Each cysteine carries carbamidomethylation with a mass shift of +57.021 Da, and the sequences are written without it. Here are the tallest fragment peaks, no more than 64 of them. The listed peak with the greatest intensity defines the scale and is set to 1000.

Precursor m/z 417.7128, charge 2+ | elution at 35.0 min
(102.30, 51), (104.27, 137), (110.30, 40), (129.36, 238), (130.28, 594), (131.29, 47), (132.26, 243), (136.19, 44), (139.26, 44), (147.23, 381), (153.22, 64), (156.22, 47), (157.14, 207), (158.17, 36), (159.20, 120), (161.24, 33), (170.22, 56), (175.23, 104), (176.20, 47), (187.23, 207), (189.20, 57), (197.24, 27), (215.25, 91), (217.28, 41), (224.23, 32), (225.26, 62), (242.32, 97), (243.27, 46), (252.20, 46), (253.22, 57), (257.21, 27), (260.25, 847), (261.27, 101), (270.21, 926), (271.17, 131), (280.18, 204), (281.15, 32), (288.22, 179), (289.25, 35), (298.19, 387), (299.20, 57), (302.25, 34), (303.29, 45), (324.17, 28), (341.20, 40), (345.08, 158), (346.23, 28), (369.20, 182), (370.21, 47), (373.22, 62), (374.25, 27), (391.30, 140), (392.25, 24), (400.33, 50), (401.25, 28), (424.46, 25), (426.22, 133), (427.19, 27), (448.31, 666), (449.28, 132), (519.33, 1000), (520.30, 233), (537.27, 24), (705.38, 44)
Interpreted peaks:
* 147.23 = y1 +K
* 260.25 = y2 +L
* 391.30 = y3 +M
* 448.31 = y4 +G
* 519.33 = y5 +A
* 705.38 = y6 +W
* 242.32 = y2-H2O
* 373.22 = y3-H2O
* 298.19 = b2-H2O
* 369.20 = b3-H2O
* 426.22 = b4-H2O
* 288.22 = a2
* 159.20 = imm. W
* 392.25 = y3 13C
* 427.19 = b4-H2O 13C
* 449.28 = y4 13C
* 520.30 = y5 13C
Top candidate: EWAGMLK
Estimated probability: 99%
PTMs: none
Chemical formula: C38H59N9O10S
Monoisotopic mass: 833.4106 Da
Mass error: +0.6 ppm
Explained intensity: 50%
Bond coverage: 6 of 6
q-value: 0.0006
Precursor neutral mass: 833.411 Da
Residues the ladder does not order: none

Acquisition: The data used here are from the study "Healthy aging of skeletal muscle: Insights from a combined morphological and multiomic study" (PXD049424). The sample under study is from Homo sapiens. Cryosections lysed in SDS buffer with sonication, reduced (TCEP), alkylated (IAA), S-Trap trypsin digestion; nano-LC C18 120 min gradient, DIA acquisition on Orbitrap with iRT standards; MaxQuant library-based LFQ. Sample conditions: material: skeletal muscle biopsy; clinical group: healthy (no neuromuscular disorder); extract: whole tissue protein lysate, tryptic digest. The proteins had been digested by trypsin. Fragment spectra were generated by HCD and measured on Orbitrap Fusion Lumos. Fragment masses are of low resolution, good to about 0.5 m/z.